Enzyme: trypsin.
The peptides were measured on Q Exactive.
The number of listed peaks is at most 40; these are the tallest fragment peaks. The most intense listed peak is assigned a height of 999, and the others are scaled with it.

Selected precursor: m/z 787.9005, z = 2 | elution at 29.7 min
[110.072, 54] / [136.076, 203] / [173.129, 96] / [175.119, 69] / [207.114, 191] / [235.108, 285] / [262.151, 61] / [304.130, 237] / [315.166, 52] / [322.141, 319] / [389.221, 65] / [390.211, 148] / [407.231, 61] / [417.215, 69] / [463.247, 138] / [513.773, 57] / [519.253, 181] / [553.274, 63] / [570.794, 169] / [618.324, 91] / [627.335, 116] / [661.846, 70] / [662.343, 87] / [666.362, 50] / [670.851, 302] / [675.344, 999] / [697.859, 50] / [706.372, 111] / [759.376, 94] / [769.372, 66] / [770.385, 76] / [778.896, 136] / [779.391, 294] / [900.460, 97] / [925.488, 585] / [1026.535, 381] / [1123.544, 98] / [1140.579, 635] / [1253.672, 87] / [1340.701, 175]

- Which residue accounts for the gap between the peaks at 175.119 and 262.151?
  Difference 87.032, in line with serine (S) (residue mass 87.032).

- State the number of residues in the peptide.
  Peptide length = 14 residues.

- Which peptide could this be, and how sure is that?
  1) YASINTHLGVEQSR (0.99)

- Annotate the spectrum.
  110.072 immonium H
136.076 immonium Y
175.119 y1
207.114 a2
235.108 b2
262.151 y2
304.130 b3-H2O
315.166 int. SIN
322.141 b3
390.211 y3
417.215 b4-H2O
463.247 y8++
513.773 y9++
519.253 y4
570.794 y10++
618.324 y5
627.335 y11++
661.846 y12-H2O++
662.343 y12-NH3++
670.851 y12++
675.344 y6
697.859 y13-NH3++
706.372 y13++
769.372 b7-H2O
778.896 precursor-H2O++
779.391 precursor-NH3++
900.460 b8
925.488 y8
1026.535 y9
1123.544 y10-NH3
1140.579 y10
1253.672 y11
1340.701 y12

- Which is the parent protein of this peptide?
  non-specific serine/threonine protein kinase (FUG_LOCUS55333, A0A2H3G1G2, Gibberella zeae), residues 182 to 195.